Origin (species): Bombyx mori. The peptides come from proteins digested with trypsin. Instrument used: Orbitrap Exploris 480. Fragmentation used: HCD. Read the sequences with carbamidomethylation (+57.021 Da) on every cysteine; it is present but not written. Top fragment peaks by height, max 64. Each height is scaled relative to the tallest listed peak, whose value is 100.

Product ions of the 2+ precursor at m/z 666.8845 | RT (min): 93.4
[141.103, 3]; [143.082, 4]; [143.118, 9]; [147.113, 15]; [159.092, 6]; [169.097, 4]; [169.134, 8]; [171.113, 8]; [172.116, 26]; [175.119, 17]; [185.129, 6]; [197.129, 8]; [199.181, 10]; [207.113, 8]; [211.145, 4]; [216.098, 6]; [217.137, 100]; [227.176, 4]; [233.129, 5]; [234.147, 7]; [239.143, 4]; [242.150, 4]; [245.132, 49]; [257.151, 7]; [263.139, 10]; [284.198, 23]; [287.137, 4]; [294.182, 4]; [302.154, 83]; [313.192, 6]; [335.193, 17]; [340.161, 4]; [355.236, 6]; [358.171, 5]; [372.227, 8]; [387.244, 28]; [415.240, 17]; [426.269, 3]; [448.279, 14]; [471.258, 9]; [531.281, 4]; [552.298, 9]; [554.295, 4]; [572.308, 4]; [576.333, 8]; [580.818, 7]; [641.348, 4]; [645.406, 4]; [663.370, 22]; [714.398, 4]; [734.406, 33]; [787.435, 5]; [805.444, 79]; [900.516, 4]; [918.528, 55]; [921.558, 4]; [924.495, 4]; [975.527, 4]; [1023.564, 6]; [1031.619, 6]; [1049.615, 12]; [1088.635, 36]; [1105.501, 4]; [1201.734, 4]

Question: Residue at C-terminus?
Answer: K, that is, lysine.

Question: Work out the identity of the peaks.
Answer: 147.11 -> y1 +K, 234.15 -> y2 +S, 335.19 -> y3 +T, 448.28 -> y4 +L, 576.33 -> y5 +Q, 663.37 -> y6 +S, 734.41 -> y7 +A, 805.44 -> y8 +A, 918.53 -> y9 +I, 1031.62 -> y10 +L, 1088.64 -> y11 +G, 245.13 -> b2 +ML, 302.15 -> b3 +G, 415.24 -> b4 +L, 787.44 -> y8-H2O, 900.52 -> y9-H2O, 217.14 -> a2, 387.24 -> a4, 143.08 -> int AA, 143.12 -> int LG-CO, 171.11 -> int LG, 185.13 -> int IA, 199.18 -> int LI-CO, 216.10 -> int SQ, 227.18 -> int LI, 242.15 -> int QL, 284.20 -> int LGL, 287.14 -> int ASQ, 355.24 -> int GLIA, 358.17 -> int AASQ

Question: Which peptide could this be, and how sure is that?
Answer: {"MLGLIAASQLTSK": "near certain, 99%"}